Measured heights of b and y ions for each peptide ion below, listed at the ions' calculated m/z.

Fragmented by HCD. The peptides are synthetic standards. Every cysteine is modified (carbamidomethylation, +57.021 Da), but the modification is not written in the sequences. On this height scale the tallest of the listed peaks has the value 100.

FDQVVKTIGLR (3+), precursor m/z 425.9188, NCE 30
175.119	25	y1
229.658	2	y4^2
263.103	24	b2
288.203	9	y2
344.229	23	y6^2
345.224	71	y3
391.161	25	b3
393.763	12	y7^2
443.298	18	y8^2
458.309	45	y4
490.230	10	b4
507.327	24	y9^2
559.356	100	y5
564.840	94	y10^2
589.298	7	b5
687.451	66	y6
786.520	51	y7
818.441	4	b7
885.588	15	y8

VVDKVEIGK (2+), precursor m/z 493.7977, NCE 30
147.113	11	y1
199.144	26	b2
204.134	21	y2
314.171	6	b3
317.218	15	y3
337.216	5	y6^2
394.729	20	y7^2
442.266	5	b4
444.263	24	y8^2
446.261	13	y4
541.334	4	b5
545.329	21	y5
670.377	9	b6
673.424	16	y6
783.461	4	b7
788.451	100	y7
840.483	2	b8
887.520	20	y8

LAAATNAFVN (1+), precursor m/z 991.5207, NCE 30
185.128	25	b2
232.129	21	y2
256.166	61	b3
327.203	23	b4
542.293	58	b6
613.330	100	b7
760.399	42	b8

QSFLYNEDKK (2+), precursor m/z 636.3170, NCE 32
147.113	20	y1
216.098	22	b2
275.208	53	y2
317.164	2	y5^2
363.166	18	b3
390.235	16	y3
398.695	3	y6^2
455.237	9	y7^2
476.250	2	b4
519.277	12	y4
528.772	6	y8^2
563.264	6	b9^2
572.288	5	y9^2
633.320	51	y5
639.314	1	b5
796.384	100	y6
909.468	41	y7
997.426	1	b8
1056.536	37	y8
1125.521	3	b9
1143.568	15	y9

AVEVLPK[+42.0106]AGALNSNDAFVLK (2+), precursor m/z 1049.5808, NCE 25
147.113	2	y1
171.113	6	b2
260.197	5	y2
300.155	22	b3
359.265	2	y3
399.224	55	b4
512.308	25	b5
577.371	3	y5
779.466	3	b7
793.930	100	y15^2
850.473	25	y16^2
893.473	2	y8
907.525	2	b9
978.562	3	b10
1007.516	7	y9
1120.600	6	y10
1191.637	3	y11
1248.658	23	y12
1319.695	11	y13
1586.854	71	y15
1699.938	9	y16

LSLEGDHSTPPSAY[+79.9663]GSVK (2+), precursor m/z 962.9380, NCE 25
147.113	4	y1
390.235	4	y4
443.250	3	b4
615.298	5	b6
633.264	6	y5
655.792	6	y12^2
704.302	4	y6
741.817	16	y14^2
752.357	18	b7
791.333	4	y7
806.338	10	y15^2
839.389	12	b8
862.880	13	y16^2
888.386	7	y8
889.885	5	b17^2
940.437	74	b9
985.439	100	y9
1086.487	13	y10
1173.519	14	y11
1310.578	9	y12

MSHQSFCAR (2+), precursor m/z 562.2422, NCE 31
175.119	5	y1
219.080	3	b2
246.156	3	y2
356.139	16	b3
406.187	5	y3
453.206	100	y7^2
484.197	8	b4
496.722	29	y8^2
553.255	24	y4
571.229	3	b5
640.287	59	y5
768.346	72	y6
878.328	1	b7
905.405	11	y7
992.437	8	y8

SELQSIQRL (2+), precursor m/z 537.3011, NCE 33
217.082	70	b2
288.203	10	y2
330.166	11	b3
372.722	2	y6^2
416.262	20	y3
429.264	2	y7^2
458.225	2	b4
529.346	18	y4
545.257	2	b5
616.378	100	y5
744.436	70	y6
857.520	41	y7